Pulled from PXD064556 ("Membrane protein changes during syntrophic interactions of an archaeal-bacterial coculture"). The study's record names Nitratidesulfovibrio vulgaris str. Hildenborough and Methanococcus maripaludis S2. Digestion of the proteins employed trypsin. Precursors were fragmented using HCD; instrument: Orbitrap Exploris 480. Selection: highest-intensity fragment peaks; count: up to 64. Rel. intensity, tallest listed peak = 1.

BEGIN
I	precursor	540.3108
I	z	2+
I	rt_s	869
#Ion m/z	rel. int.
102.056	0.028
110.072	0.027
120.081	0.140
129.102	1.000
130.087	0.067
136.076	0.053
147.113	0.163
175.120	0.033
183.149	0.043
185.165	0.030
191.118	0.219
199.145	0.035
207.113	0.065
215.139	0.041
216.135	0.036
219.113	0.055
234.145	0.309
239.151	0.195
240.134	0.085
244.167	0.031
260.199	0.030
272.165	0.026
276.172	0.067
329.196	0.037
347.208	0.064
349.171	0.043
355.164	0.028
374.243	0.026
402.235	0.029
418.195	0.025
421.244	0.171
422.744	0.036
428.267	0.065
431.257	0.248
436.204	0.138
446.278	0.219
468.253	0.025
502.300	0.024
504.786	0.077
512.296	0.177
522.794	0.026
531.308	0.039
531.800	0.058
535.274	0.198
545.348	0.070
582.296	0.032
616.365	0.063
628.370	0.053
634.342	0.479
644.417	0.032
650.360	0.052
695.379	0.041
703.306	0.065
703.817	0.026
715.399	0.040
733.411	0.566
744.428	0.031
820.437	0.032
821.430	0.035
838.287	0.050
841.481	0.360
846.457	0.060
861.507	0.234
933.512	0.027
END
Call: AFKVVVSDSK
ID confidence: 99%
Monoisotopic mass: 1078.6023 Da; Precursor error: +4.4 ppm; Explained intensity: 70%; Bonds covered: 9 of 9; Protein's organism: Methanococcus maripaludis
Interpreted peaks: 120.081 imm F | 129.102 y1-H2O | 130.087 y1-NH3 | 147.113 y1 | 191.118 a2 | 199.145 int(VV) | 216.135 y2-H2O | 219.113 b2 | 234.145 y2 | 276.172 int(FK) | 329.196 b3-H2O | 347.208 b3 | 349.171 y3 | 418.195 y4-H2O | 422.744 y8-NH3^2 | 428.267 b4-H2O | 431.257 y8^2 | 436.204 y4 | 446.278 b4 | 504.786 y9^2 | 531.308 p-H2O^2 | 531.800 p-NH3^2 | 535.274 y5 | 545.348 b5 | 634.342 y6 | 644.417 b6 | 715.399 y7-H2O | 733.411 y7 | 861.507 y8 | 933.512 b9